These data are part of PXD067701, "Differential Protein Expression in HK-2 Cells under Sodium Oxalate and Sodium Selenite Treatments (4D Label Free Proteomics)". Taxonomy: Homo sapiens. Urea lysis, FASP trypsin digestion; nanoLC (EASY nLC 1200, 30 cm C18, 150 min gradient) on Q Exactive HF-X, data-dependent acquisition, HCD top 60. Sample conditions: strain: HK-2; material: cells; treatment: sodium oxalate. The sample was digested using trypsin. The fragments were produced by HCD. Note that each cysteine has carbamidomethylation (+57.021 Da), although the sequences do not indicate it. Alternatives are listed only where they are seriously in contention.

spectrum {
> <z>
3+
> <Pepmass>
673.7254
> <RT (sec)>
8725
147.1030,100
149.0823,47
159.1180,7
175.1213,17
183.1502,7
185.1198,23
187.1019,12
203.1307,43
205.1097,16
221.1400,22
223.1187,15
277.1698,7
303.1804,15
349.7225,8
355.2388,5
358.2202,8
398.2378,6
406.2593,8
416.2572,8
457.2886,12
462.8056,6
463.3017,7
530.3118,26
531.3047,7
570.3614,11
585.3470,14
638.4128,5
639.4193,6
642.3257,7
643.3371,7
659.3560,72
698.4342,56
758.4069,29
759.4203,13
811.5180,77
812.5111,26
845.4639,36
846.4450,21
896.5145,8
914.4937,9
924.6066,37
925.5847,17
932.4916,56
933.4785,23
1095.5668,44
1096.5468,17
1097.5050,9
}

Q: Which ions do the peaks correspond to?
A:
mz,ion
175.1213,y1
303.1804,y2
530.3118,y4
659.3560,y5
845.4639,y7
932.4916,y8
1095.5668,y9
698.4342,b6
811.5180,b7
924.6066,b8
642.3257,y5-NH3
914.4937,y8-H2O
183.1502,a2
355.2388,internal QLL
358.2202,internal PLF
457.2886,internal PLFV
585.3470,internal PLFVQ

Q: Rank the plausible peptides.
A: IPLFVQLLYSSVENIQR
Posterior probability: 0.99

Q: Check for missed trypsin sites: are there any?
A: Missed cleavages: none.